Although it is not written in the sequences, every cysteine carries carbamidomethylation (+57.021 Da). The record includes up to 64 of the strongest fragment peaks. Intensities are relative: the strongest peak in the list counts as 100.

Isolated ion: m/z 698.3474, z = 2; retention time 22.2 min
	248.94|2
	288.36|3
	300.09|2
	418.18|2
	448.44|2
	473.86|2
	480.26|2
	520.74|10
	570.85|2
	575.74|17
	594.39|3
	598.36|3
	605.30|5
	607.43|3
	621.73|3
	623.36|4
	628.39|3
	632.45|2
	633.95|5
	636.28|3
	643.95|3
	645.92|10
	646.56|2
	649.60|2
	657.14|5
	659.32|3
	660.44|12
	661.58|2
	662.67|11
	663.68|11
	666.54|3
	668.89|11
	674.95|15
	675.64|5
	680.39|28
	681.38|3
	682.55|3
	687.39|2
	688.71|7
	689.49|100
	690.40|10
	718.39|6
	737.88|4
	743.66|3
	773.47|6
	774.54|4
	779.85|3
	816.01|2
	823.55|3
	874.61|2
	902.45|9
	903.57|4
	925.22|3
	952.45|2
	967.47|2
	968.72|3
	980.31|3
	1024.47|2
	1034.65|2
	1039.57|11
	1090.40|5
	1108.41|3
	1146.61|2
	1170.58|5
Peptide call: EVQHEINEEIR, probability 99%
Monoisotopic mass: 1394.6790 Da
Error: +0.9 ppm
Explained intensity: 42%
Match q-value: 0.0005
From protein: Translation initiation factor IF-3 (infC, A0A6N3H199)
Residues: 26-36
Order taken from the database: E1-Q3, N7-E9, I10-R11
Annotated peaks:
	248.94|2 [unknown]
	288.36|3 [y2]
	300.09|2 [unknown]
	418.18|2 [unknown]
	448.44|2 [unknown]
	473.86|2 [unknown]
	480.26|2 [unknown]
	520.74|10 [y8++]
	570.85|2 [unknown]
	575.74|17 [unknown]
	594.39|3 [unknown]
	598.36|3 [unknown]
	605.30|5 [b5-H2O]
	607.43|3 [unknown]
	621.73|3 [unknown]
	623.36|4 [b5]
	628.39|3 [unknown]
	632.45|2 [unknown]
	633.95|5 [unknown]
	636.28|3 [unknown]
	643.95|3 [unknown]
	645.92|10 [unknown]
	646.56|2 [unknown]
	649.60|2 [unknown]
	657.14|5 [unknown]
	659.32|3 [unknown]
	660.44|12 [y5]
	661.58|2 [y5 13C]
	662.67|11 [unknown]
	663.68|11 [unknown]
	666.54|3 [unknown]
	668.89|11 [unknown]
	674.95|15 [unknown]
	675.64|5 [unknown]
	680.39|28 [unknown]
	681.38|3 [unknown]
	682.55|3 [unknown]
	687.39|2 [unknown]
	688.71|7 [unknown]
	689.49|100 [parent-H2O++]
	690.40|10 [unknown]
	718.39|6 [b6-H2O]
	737.88|4 [unknown]
	743.66|3 [unknown]
	773.47|6 [y6]
	774.54|4 [unknown]
	779.85|3 [unknown]
	816.01|2 [unknown]
	823.55|3 [unknown]
	874.61|2 [unknown]
	902.45|9 [y7]
	903.57|4 [y7 13C]
	925.22|3 [unknown]
	952.45|2 [unknown]
	967.47|2 [unknown]
	968.72|3 [unknown]
	980.31|3 [unknown]
	1024.47|2 [unknown]
	1034.65|2 [unknown]
	1039.57|11 [y8]
	1090.40|5 [unknown]
	1108.41|3 [b9]
	1146.61|2 [unknown]
	1170.58|5 [unknown]

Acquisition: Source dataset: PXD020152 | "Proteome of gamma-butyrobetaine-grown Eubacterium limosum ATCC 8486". Source organism: Eubacterium limosum. Recorded for this sample: strain: ATCC 8486; genome: CP019962.1; material: cells; treatment: gamma-butyrobetaine as growth substrate; dose: 50 mM; medium: defined anaerobic low salt medium. The digesting enzyme was trypsin. Recorded on Orbitrap Fusion. Fragments were measured at unit resolution, so match them within 0.5 m/z.